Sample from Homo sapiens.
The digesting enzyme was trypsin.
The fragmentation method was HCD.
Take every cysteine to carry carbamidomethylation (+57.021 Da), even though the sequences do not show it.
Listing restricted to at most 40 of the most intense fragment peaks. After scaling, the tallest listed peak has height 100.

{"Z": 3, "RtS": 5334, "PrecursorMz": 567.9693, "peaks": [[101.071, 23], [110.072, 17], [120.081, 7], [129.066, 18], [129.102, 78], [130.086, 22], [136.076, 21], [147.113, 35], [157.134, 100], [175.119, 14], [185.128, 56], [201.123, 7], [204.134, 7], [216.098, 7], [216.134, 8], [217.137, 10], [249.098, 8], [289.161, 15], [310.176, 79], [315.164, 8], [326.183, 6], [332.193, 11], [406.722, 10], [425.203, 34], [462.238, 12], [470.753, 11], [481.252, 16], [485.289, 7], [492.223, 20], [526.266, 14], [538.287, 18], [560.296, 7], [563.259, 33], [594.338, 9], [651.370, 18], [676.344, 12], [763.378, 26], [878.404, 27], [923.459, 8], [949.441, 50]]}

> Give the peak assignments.
y2 (310.176), y1-H2O (129.102), y1 (147.113), y3 (425.203), immonium Q (101.071), y1-NH3 (130.086), immonium Y (136.076), y4 (538.287), immonium H (110.072), b4 (481.252), b5-NH3 2+ (289.161), b10 2+ (526.266), b9 2+ (462.238), b5 (594.338), b2 (216.134), internal LGGS (315.164), b6 2+ (326.183)

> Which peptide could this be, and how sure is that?
* SKQHLGGSQQLLN(+0.98)YK (99%)

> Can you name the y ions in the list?
y1, y2, y3 and y4.

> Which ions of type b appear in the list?
b2, b4, b5, b6, b9 and b10.